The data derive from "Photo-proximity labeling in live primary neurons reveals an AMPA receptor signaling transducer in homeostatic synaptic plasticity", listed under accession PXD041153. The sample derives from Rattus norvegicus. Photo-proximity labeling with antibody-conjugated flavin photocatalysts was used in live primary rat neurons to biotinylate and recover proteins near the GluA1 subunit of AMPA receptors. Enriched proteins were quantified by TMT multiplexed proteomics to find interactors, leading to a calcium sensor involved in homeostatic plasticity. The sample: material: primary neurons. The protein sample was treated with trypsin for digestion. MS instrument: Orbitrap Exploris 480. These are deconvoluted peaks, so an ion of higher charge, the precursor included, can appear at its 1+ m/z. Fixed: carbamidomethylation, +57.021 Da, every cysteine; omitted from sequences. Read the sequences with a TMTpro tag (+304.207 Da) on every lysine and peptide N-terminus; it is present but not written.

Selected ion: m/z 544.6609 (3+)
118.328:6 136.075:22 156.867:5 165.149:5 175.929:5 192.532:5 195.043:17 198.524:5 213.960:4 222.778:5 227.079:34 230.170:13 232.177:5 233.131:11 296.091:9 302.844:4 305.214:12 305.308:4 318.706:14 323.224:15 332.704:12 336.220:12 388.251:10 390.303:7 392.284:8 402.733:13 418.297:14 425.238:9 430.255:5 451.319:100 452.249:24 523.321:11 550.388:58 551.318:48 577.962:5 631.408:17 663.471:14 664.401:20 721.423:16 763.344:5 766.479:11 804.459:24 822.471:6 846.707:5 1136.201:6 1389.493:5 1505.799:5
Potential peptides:
1) M[+15.9949]VIGTM[+15.9949]LVK (very strong)
Modified residues: oxidation on M1 and oxidation on M6 | Elemental formula: C60[13C]14H132N12[15N]4O19S2 | Monoisotopic mass: 1630.9647 Da | Intensity explained: 50% | Observed mass: 1630.961 Da | Residues the ladder does not order: none
Fragment annotation: 305.21 [tag ion]; 451.32 [y1]; 452.25 [b1]; 523.32 [a2]; 550.39 [y2]; 551.32 [b2]; 663.47 [y3]; 664.40 [b3]; 721.42 [b4]; 804.46 [b5-H2O]; 822.47 [b5]